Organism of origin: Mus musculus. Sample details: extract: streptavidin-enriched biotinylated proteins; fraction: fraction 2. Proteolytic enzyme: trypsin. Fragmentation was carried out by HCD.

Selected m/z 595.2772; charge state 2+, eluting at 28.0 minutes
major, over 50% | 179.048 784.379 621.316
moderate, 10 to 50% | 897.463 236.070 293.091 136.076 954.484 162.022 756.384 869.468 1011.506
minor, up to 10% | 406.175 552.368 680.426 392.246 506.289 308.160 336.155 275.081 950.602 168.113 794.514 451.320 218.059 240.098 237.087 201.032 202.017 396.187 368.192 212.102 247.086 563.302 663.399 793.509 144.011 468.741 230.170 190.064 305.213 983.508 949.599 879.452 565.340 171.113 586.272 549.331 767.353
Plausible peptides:
1. [TMTpro]-SNDYIGGC[Carbamidomethyl], 0.99
Calculated mass: 1188.5406 Da
Precursor error: -0.6 ppm
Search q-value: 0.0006
Assigned peaks: 136.076 immonium Y | 171.113 IG internal | 179.048 y(1) | 218.059 y(2)-H2O | 236.070 y(2) | 275.081 y(3)-H2O | 293.091 y(3) | 305.213 tag ion | 392.246 b(1) | 406.175 y(4) | 506.289 b(2) | 586.272 p-H2O^2+ | 621.316 b(3) | 756.384 a(4) | 767.353 b(4)-NH3 | 784.379 b(4) | 869.468 a(5) | 879.452 b(5)-H2O | 897.463 b(5) | 954.484 b(6) | 983.508 a(7) | 1011.506 b(7)